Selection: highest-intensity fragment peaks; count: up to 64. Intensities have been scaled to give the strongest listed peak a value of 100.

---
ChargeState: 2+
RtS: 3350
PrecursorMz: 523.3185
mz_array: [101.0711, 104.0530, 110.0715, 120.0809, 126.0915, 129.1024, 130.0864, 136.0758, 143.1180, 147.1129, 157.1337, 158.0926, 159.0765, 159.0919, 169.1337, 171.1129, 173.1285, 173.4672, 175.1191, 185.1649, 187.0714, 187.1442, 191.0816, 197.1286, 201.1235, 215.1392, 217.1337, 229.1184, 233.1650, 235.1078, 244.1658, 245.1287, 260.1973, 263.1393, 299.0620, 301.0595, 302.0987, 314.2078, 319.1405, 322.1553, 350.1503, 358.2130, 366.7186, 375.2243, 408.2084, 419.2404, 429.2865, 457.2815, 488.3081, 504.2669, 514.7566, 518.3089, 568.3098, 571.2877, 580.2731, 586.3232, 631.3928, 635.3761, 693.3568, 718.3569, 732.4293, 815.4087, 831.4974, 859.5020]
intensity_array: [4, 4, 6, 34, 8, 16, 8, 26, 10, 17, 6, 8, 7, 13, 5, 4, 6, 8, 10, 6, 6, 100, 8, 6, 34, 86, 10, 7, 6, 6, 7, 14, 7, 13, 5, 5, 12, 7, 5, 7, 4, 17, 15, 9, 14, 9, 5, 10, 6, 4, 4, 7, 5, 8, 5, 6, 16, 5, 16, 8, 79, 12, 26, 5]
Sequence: TLVPFLVEK
Estimated confidence: 99%
Precursor error: +0.5 ppm; Explained intensity: 60%; Cleavages seen: 6 of 8; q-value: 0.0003
Peak assignments: 147.1129 y1 | 375.2243 y3 | 488.3081 y4 | 635.3761 y5 | 732.4293 y6 | 366.7186 y6²⁺ | 831.4974 y7 | 215.1392 b2 | 314.2078 b3 | 129.1024 y1-H2O | 130.0864 y1-NH3 | 197.1286 b2-H2O | 187.1442 a2 | 201.1235 internal VE-CO | 217.1337 internal PF-CO | 229.1184 internal VE | 245.1287 internal PF | 358.2130 internal PFL | 457.2815 internal LVPF | 586.3232 internal PFLVE | 120.0809 Imm-F

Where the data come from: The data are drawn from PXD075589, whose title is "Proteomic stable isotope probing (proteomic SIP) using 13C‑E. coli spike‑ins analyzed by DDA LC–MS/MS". Sample details: organism: mouse gut microbiome with Escherichia coli spike-in; material: feces peptides spiked with E. coli peptides; treatment: 13C-labeled E. coli peptide spike-in; dose: 2 atom% 13C. Proteolysis: trypsin. Measured on Orbitrap Fusion (HCD).